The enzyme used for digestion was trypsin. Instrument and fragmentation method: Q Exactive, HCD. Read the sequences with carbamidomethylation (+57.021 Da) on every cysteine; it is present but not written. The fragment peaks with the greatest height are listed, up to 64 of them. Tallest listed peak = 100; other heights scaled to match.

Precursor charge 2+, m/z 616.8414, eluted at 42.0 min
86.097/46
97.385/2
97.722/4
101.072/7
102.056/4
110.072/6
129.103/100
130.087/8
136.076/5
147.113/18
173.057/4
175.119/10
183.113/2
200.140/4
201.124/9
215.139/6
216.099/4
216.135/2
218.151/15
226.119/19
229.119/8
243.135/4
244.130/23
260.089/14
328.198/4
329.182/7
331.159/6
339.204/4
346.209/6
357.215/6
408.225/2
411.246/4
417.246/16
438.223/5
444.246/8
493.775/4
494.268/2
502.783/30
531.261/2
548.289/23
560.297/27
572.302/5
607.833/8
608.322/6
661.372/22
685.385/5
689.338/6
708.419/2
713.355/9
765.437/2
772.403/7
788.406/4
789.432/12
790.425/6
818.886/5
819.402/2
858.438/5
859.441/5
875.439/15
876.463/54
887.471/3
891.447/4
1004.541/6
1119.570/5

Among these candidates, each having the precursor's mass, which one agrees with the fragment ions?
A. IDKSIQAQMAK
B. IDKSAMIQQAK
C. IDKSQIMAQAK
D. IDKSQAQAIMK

Select C (IDKSQIMAQAK). Matching the b and y ions to the spectrum gives 13 for A, 13 for B, 16 for C and 12 for D.

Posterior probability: 0.99
Fragment assignments: 86.097: imm. L/I, 101.072: imm. Q, 129.103: y1-H2O, 130.087: y1-NH3, 147.113: y1, 200.140: y2-H2O, 201.124: a2, 216.099: int. SQ, 216.135: int. KS, 218.151: y2, 229.119: b2, 244.130: int. DK, 328.198: y3-H2O, 329.182: y3-NH3, 331.159: int. DKS, 339.204: b3-H2O, 346.209: y3, 357.215: b3, 417.246: y4, 444.246: b4, 493.775: y9-H2O²⁺, 494.268: y9-NH3²⁺, 502.783: y9²⁺, 531.261: y5-NH3, 548.289: y5, 560.297: y10²⁺, 572.302: b5, 607.833: precursor-H2O²⁺, 608.322: precursor-NH3²⁺, 661.372: y6, 685.385: b6, 772.403: y7-NH3, 789.432: y7, 859.441: y8-NH3, 876.463: y8, 887.471: b8